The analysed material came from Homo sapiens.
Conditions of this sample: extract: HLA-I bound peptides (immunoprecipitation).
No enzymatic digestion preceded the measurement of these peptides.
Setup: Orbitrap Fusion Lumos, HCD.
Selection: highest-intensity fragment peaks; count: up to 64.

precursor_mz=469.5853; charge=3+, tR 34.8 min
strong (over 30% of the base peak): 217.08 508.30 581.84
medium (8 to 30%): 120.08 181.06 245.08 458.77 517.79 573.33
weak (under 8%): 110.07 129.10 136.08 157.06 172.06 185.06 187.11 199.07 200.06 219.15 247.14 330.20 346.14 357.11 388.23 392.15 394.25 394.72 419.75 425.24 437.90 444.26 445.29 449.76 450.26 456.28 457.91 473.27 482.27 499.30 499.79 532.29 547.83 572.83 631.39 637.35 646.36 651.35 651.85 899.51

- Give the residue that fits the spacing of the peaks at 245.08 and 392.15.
  Here the gap is 147.07, a match for phenylalanine (F) with its residue mass of 147.07.

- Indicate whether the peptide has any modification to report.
  No modifications to list.

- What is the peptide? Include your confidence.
  DEFVERSVARAK (prob. 99%)

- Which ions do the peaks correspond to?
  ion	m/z
y10^2	581.84
y9^2	508.30
a2	217.08
y8^2	458.77
b2	245.08
y10-NH3^2	573.33
imm(F)	120.08
y7^2	394.25
y4	445.29
y9-NH3^2	499.79
y11^2	646.36
y6	631.39
y1-H2O	129.10
y11-H2O^2	637.35
internal-FV-CO	219.15
y10^3	388.23
y8-NH3^2	450.26
y8-NH3	899.51
y10-H2O^2	572.83
b3	392.15
y8-H2O^2	449.76
y9-H2O^2	499.30
internal-SV	187.11
internal-FVER	532.29
internal-FV	247.14